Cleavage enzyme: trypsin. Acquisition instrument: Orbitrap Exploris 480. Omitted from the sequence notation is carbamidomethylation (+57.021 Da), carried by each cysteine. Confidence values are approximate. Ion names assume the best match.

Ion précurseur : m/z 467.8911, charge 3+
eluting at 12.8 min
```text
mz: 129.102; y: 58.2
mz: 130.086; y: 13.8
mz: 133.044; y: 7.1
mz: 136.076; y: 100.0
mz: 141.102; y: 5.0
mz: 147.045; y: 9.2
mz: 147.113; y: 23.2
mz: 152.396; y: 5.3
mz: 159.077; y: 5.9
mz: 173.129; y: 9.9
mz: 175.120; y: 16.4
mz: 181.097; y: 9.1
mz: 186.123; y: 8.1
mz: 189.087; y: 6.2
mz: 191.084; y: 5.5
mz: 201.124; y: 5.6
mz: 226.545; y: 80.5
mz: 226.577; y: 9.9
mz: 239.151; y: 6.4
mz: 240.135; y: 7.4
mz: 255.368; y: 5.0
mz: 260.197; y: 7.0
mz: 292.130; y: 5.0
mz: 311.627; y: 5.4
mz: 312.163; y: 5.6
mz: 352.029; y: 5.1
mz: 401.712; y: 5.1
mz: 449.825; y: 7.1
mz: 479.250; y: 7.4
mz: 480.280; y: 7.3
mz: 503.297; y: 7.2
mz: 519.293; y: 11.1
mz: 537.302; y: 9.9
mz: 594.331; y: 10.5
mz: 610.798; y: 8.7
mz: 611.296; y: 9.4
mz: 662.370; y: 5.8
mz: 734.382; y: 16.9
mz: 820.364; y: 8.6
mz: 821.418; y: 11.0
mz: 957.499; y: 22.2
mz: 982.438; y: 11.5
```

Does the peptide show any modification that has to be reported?
No, there is none to report.

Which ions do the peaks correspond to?
y1 +K (147.11); y2 +I (260.20); y4 +GY (480.28); y5 +G (537.30); y10 (982.44); b2 +YQ (292.13); y1-H2O (129.10); y1-NH3 (130.09); C(cam) immonium (133.04); Y immonium (136.08)

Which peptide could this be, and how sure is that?
YQKGGNCGGGYIK
Assignment confidence: very strong